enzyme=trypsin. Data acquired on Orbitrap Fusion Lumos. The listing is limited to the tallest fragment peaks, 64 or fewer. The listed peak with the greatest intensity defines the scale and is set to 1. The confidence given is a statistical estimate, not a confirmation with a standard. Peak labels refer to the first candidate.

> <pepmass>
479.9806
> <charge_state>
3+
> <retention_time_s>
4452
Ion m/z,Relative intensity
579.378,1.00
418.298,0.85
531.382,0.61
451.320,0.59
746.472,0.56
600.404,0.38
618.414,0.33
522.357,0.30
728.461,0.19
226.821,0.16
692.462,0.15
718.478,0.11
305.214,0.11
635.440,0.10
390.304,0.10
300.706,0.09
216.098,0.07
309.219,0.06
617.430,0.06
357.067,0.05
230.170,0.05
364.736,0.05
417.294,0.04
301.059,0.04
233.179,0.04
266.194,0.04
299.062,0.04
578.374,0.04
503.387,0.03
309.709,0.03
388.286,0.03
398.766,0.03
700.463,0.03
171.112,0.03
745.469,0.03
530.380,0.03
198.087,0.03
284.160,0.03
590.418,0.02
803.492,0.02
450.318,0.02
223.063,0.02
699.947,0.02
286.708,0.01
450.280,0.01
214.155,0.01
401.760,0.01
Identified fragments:
| m/z | ion |
|---|---|
| 579.378 | y3 |
| 418.298 | b1 |
| 531.382 | b2 |
| 451.320 | y1 |
| 746.472 | b4 |
| 600.404 | b3-18 |
| 618.414 | b3 |
| 522.357 | y2 |
| 728.461 | b4-18 |
| 692.462 | y4 |
| 718.478 | a4 |
| 305.214 | tag ion |
| 390.304 | a1 |
| 216.098 | int SQ |
| 503.387 | a2 |
| 171.112 | int LG |
| 198.087 | int SQ-18 |
| 590.418 | a3 |
| 803.492 | y5-17 |
Rank 1: [TMTpro]-LLSQLGAK[TMTpro] (99%)
Mods: a TMTpro tag on the N-terminus and a TMTpro tag on K8
Formula: C53[13C]14H118N12[15N]4O17
Explained intensity: 82%
Cleavages seen: 7 of 7
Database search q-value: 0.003
Neutral mass: 1436.920 Da